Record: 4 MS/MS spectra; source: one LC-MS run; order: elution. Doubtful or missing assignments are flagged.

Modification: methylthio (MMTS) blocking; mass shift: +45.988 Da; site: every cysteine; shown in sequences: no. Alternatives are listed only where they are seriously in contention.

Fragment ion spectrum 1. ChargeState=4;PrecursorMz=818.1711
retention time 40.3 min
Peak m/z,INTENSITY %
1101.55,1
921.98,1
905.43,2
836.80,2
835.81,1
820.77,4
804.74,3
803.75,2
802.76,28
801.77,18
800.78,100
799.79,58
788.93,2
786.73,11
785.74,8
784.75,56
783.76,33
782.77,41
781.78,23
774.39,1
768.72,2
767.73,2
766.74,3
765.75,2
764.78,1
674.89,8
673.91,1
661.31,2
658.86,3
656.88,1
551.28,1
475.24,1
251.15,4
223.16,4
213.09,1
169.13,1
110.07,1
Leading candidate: HIPGVNFAGLIHPGLIGCLPDPVMLADWNR selected as M+1
Certainty: 60%
Alternatives: something unlisted, probability 40%
Neutral mass: 3268.655 Da (M+1 peak)
Labelled peaks: 475.24 [y3] | 661.31 [y5] | 774.39 [y6] | 905.43 [y7] | 1101.55 [y9] | 551.28 [y9++] | 251.15 [b2] | 921.98 [b18++] | 223.16 [a2] | 110.07 [imm. H]

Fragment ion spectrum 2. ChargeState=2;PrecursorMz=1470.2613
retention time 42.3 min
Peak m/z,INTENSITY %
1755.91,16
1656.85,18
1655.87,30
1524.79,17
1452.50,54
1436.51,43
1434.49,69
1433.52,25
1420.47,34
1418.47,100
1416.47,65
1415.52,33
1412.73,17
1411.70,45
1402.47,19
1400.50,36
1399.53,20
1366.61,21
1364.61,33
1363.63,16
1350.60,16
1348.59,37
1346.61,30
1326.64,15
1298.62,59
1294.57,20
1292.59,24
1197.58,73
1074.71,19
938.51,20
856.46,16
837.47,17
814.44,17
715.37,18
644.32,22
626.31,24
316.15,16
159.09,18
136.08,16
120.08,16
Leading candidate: VTDVASAVAAADLVMILTPDEFQSALYK selected as M+1
Certainty: 90%
Alternatives: none in contention
Neutral mass: 2938.508 Da (M+1 peak)
Labelled peaks: 856.46 [y7] | 1197.58 [y10] | 1298.62 [y11] | 1411.70 [y12] | 1524.79 [y13] | 1655.87 [y14] | 316.15 [b3] | 644.32 [b7] | 814.44 [b9] | 626.31 [b7-H2O] | 938.51 [b11-H2O] | 120.08 [imm. F] | 136.08 [imm. Y]

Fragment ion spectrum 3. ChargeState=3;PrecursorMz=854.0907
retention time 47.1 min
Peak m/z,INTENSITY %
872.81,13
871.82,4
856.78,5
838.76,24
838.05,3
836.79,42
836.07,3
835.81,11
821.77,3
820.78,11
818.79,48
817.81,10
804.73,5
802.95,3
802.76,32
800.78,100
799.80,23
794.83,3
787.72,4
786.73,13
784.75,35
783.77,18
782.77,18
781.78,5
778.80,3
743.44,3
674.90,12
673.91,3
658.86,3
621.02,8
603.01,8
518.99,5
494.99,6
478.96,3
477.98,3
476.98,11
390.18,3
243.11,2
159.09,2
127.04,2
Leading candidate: ELAGWICDILADLNNEAVIDAVR selected as M+1
Certainty: 30%
Alternatives: something unlisted, probability 70%
Neutral mass: 2559.250 Da (M+1 peak)
Labelled peaks: 743.44 [y7] | 159.09 [imm. W]

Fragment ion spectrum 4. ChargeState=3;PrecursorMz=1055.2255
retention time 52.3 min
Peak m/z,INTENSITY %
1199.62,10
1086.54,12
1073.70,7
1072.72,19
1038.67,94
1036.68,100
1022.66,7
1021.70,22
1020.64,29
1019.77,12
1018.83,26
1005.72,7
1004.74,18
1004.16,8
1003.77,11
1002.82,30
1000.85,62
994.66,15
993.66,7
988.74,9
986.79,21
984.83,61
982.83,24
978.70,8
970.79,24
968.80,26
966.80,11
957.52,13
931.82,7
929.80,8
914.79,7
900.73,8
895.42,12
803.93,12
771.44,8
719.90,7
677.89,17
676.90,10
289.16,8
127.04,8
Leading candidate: GFFGDLVAFMISGPVVVQVLEGENAIALNR selected as M+1
Certainty: 60%
Alternatives: FGLKRNAVIGLNLYCGGAGLGAGSGGATRPGGR, probability 5%; something unlisted, probability 35%
The fragments do not clearly separate these candidates.
Neutral mass: 3162.655 Da (M+1 peak)
Labelled peaks for the leading candidate: 289.16 [y2] | 771.44 [y7] | 957.52 [y9] | 1086.54 [y10] | 1199.62 [y11]

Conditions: The protein sample was treated with trypsin for digestion. Run on Orbitrap Exploris 480, fragmented with HCD.